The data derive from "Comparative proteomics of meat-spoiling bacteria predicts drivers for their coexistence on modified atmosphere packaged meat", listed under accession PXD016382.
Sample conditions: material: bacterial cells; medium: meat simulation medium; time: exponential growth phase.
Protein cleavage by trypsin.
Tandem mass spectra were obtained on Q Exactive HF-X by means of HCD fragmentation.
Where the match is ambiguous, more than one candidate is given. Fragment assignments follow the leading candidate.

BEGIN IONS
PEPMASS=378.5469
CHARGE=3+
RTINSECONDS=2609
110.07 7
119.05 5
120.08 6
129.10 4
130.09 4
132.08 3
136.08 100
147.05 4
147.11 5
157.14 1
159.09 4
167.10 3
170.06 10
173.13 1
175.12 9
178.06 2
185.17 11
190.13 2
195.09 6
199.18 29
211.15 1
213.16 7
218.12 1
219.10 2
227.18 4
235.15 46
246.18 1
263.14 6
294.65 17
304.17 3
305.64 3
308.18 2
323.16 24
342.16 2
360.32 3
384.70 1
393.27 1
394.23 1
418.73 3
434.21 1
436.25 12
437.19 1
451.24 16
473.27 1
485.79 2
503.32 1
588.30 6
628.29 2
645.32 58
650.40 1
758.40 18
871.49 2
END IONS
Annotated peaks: 110.07 is imm H | 120.08 is imm F | 136.08 is imm Y | 167.10 is internal GH-CO | 175.12 is y1 | 185.17 is internal VL-CO | 195.09 is internal GH | 199.18 is internal LI-CO | 213.16 is internal VL | 227.18 is internal LI | 235.15 is a2 | 263.14 is b2 | 294.65 is y4++ | 304.17 is y2 | 308.18 is internal IGH | 323.16 is y5++ | 342.16 is internal GHF | 436.25 is y7++ | 451.24 is y3 | 485.79 is y8++ | 588.30 is y4 | 628.29 is y5-NH3 | 645.32 is y5 | 758.40 is y6 | 871.49 is y7
Proposed peptide: YVLIGHFER - 99%
PTMs: none
Molecular formula: C54H80N14O13
Explained intensity: 85%
Cleavages seen: 8 of 8
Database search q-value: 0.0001
Measured neutral mass: 1132.619 Da
Order taken from the database: none